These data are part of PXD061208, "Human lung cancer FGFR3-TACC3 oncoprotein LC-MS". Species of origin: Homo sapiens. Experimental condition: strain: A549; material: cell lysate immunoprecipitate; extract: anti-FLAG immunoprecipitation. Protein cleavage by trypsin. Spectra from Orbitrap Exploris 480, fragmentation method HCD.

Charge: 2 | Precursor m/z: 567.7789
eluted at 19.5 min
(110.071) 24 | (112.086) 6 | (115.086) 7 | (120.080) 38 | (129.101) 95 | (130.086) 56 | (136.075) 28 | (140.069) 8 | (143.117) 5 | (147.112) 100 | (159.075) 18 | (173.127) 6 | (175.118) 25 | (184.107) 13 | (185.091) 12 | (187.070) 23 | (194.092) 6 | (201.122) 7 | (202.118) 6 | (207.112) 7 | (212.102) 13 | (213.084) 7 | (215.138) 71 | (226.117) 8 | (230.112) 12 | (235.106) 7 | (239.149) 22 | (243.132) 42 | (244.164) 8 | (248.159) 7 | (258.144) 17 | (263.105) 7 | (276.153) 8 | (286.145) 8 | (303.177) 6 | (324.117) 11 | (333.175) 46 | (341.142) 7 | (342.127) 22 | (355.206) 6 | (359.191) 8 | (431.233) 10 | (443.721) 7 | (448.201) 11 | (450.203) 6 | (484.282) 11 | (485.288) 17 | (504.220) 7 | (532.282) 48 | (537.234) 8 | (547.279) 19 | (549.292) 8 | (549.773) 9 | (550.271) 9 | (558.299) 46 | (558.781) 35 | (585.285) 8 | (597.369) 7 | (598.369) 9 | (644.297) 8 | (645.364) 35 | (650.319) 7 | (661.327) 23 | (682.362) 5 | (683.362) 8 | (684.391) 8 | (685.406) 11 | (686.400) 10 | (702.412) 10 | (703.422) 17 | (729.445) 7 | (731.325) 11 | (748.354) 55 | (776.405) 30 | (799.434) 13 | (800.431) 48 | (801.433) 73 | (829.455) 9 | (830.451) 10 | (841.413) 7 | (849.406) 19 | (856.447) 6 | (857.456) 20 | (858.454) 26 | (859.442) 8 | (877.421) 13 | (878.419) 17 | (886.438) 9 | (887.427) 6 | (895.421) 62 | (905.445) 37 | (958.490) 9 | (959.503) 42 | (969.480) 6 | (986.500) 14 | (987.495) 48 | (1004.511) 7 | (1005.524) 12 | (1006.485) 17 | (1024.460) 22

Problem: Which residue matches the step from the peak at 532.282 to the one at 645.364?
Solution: That is a gap of 113.082, so it matches leucine or isoleucine (L/I) (residue mass 113.084).

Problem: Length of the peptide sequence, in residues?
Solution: 9 residues.

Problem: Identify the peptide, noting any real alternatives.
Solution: QTEMLTQQR
Certainty: firm

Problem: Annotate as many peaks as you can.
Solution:
  112.086 imm. R-NH3
  175.118 y(1)
  202.118 a(2)
  212.102 b(2)-H2O
  213.084 b(2)-NH3
  230.112 b(2)
  303.177 y(2)
  341.142 b(3)-H2O
  342.127 b(3)-NH3
  431.233 y(3)
  532.282 y(4)
  645.364 y(5)
  776.405 y(6)
  887.427 y(7)-H2O
  905.445 y(7)
  1006.485 y(8)

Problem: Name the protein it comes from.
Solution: Disks large homolog 5 (DLG5, Q8TDM6), residues 351 to 359.

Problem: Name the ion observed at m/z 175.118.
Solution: The peak at m/z 175.118 comes from y(1), that is, the last residue (R), charge 1+.

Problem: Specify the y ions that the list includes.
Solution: y1, y2, y3, y4, y5, y6, y7 and y8.

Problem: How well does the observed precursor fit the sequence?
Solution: m/z (calc) = 567.7822; error = -5.9 ppm.